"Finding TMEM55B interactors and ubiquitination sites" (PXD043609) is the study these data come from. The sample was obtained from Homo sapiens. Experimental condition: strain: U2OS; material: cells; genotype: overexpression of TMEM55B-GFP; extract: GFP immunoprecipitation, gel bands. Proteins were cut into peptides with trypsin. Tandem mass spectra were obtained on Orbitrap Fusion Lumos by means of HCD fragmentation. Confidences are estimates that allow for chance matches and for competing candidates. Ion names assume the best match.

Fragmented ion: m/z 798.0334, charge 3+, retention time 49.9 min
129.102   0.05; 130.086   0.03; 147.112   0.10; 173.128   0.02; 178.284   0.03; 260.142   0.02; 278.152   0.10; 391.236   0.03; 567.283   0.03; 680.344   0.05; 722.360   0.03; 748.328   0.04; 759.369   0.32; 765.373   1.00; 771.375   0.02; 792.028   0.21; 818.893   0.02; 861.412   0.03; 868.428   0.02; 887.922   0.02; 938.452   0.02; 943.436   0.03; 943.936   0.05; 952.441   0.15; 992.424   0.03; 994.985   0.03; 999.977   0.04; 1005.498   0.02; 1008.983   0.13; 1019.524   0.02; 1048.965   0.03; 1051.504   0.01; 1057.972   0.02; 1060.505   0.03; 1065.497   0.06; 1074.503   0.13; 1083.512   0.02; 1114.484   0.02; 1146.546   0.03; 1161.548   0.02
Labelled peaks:
mz,ion
147.112,y1 +K
278.152,y2 +M
391.236,y3 +I
1005.498,y8
567.283,y9²⁺ +Q
818.893,y14²⁺
868.428,y15²⁺ +V
680.344,y17³⁺ +FR
1057.972,b18²⁺
129.102,y1-H2O
130.086,y1-NH3
260.142,y2-H2O
759.369,b7-H3PO4
1161.548,b11-H3PO4
887.922,b16-H3PO4²⁺
952.441,b17-H3PO4²⁺
992.424,b17-H2O²⁺
1008.983,b18-H3PO4²⁺
1048.965,b18-H2O²⁺
1074.503,b19-H3PO4²⁺
1114.484,b19-H2O²⁺
765.373,p-H3PO4³⁺
792.028,p-H2O³⁺
Call: EGS(+79.97)FRVTTATEQAEREEIMK
Conf.: favoured
Measured neutral mass: 2391.078 Da